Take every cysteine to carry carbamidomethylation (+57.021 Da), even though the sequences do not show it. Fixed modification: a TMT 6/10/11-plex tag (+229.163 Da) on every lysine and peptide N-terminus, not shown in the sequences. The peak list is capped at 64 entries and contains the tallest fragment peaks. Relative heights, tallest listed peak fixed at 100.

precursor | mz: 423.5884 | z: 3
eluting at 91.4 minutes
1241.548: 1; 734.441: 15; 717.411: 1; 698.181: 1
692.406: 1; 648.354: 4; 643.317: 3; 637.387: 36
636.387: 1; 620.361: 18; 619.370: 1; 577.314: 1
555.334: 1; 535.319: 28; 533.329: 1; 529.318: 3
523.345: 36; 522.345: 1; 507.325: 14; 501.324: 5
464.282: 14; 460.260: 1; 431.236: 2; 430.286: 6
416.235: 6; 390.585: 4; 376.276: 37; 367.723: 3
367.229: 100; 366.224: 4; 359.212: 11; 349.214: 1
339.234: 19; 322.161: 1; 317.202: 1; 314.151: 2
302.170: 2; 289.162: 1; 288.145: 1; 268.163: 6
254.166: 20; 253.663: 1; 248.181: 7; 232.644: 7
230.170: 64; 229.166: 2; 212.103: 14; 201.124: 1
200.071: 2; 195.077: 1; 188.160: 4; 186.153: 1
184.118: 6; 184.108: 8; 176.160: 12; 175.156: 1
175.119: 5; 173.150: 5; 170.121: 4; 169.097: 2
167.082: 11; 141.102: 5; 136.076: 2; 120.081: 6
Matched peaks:
mz,ion
376.276,y(1) +K
523.345,y(2) +F
637.387,y(3) +N
734.441,y(4) +P
367.723,y(4)^2
367.229,b(1) +H
184.118,b(1)^2
464.282,b(2) +P
232.644,b(2)^2
535.319,b(3) +A
268.163,b(3)^2
253.663,y(2)-NH3^2
620.361,y(3)-NH3
717.411,y(4)-NH3
359.212,y(4)-NH3^2
339.234,a(1)
507.325,a(3)
141.102,PA-CO internal
169.097,PA internal
184.108,PN-CO internal
212.103,PN internal
120.081,immonium F
230.170,cleaved tag
Proposed peptide: HPAPNFK (98%)
Molecular formula: C54[13C]8H95N13[15N]2O13; Error: -0.7 ppm; Backbone bonds with an ion: 6 of 6; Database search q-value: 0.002; Source protein: Peroxiredoxin-1 (PRDX1, Q06830); Precursor neutral mass: 1267.743 Da; Cleavage: one end was not made by the enzyme; Order not shown by the fragments: none

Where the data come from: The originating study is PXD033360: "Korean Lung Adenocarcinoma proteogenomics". Species of origin: Homo sapiens. The digestion used trypsin. Setup: Q Exactive, HCD.